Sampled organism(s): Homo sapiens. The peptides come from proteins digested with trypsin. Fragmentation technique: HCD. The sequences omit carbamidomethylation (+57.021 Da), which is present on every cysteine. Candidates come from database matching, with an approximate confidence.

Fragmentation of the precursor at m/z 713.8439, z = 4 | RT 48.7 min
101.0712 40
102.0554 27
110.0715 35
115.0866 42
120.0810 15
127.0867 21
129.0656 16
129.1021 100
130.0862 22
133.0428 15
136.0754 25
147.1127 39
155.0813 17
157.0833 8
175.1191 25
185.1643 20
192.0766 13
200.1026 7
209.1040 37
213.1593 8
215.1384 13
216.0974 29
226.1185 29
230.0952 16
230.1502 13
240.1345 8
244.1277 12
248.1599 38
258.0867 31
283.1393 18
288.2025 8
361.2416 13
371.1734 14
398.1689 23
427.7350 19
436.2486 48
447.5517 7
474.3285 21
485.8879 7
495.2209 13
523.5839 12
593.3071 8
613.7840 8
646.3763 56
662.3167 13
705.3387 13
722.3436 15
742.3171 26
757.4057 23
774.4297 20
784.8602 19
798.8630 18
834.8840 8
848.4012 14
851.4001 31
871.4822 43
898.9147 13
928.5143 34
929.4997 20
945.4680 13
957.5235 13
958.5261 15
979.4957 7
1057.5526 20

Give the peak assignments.
ion	m/z
imm. Q	101.0712
imm. E	102.0554
imm. H	110.0715
int. GP-CO	127.0867
y1-H2O	129.1021
y1-NH3	130.0862
imm. C(cam)	133.0428
y1	147.1127
int. GP	155.0813
int. AQ	200.1026
b2	209.1040
int. LT	215.1384
int. PQ	226.1185
y2-H2O	230.1502
y2	248.1599
int. GPQ	283.1393
y3	361.2416
int. PCL	371.1734
int. PQGD	398.1689
y8-NH3++	427.7350
y8++	436.2486
y4	474.3285
b12+++	495.2209
b5	593.3071
b10++	613.7840
y6	646.3763
b11++	662.3167
b6-NH3	705.3387
b6	722.3436
b12++	742.3171
y7-NH3	757.4057
y7	774.4297
b13++	798.8630
b7	851.4001
y8	871.4822
y9	928.5143
b8	979.4957
y10	1057.5526

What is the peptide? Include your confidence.
  AHLRDEEKSCPCLAQEGPQGDLLTK (prob. 90%)

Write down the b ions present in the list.
b2, b5, b6, b7, b8, b10, b11, b12 and b13.

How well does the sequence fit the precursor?
Taking 713.8471 as the calculated m/z, the error equals -4.5 ppm.